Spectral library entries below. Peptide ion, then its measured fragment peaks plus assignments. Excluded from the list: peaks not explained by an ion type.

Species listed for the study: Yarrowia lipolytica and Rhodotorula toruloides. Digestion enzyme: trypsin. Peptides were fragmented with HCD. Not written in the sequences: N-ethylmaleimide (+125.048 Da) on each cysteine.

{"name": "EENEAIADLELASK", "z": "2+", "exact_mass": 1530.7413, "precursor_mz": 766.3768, "masses": [305.182, 315.130, 355.124, 484.165, 547.309, 555.204, 757.370, 775.423, 846.453, 959.540, 1030.573, 1273.660], "heights": [14, 13, 33, 26, 16, 21, 14, 15, 100, 79, 48, 12], "ion": ["y3+", "int. NEA", "b3-H2O+", "b4-H2O+", "y5+", "b5-H2O+", "parent-H2O++", "y7+", "y8+", "y9+", "y10+", "y12+"]}
Reliability: almost certain, 99%

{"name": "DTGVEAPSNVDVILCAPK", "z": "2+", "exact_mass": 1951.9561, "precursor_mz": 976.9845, "masses": [129.102, 157.097, 199.071, 217.082, 229.118, 244.165, 256.093, 258.145, 274.103, 286.140, 299.134, 300.156, 315.203, 345.177, 355.161, 357.177, 373.172, 387.188, 398.204, 484.205, 502.215, 513.231, 543.261, 545.258, 555.242, 573.252, 612.300, 656.345, 690.864, 726.383, 769.429, 868.497, 967.984, 970.450, 983.524, 1082.591, 1196.634, 1283.667, 1362.709, 1380.719, 1451.757, 1562.787, 1580.798], "heights": [4, 3, 3, 3, 2, 5, 17, 3, 8, 3, 2, 1, 3, 10, 2, 2, 9, 3, 3, 4, 9, 3, 5, 3, 7, 16, 2, 7, 14, 8, 6, 4, 2, 1, 9, 4, 4, 6, 2, 100, 24, 3, 21], "ion": ["y1-H2O+", "int. GV", "b2-H2O+", "b2+", "int. VE", "y2+", "b3-H2O+", "int. TGV", "b3+", "int. GVE", "int. PSN", "int. VEA", "y3+", "a4+", "b4-H2O+", "int. GVEA", "b4+", "int. TGVE", "int. PSNV", "b5-H2O+", "b5+", "int. PSNVD", "y4+", "a6+", "b6-H2O+", "b6+", "int. PSNVDV", "y5+", "y12++", "y13++", "y6+", "y7+", "parent-H2O++", "b10+", "y8+", "y9+", "y10+", "y11+", "y12-H2O+", "y12+", "y13+", "y14-H2O+", "y14+"]}
Reliability: almost certain, 99%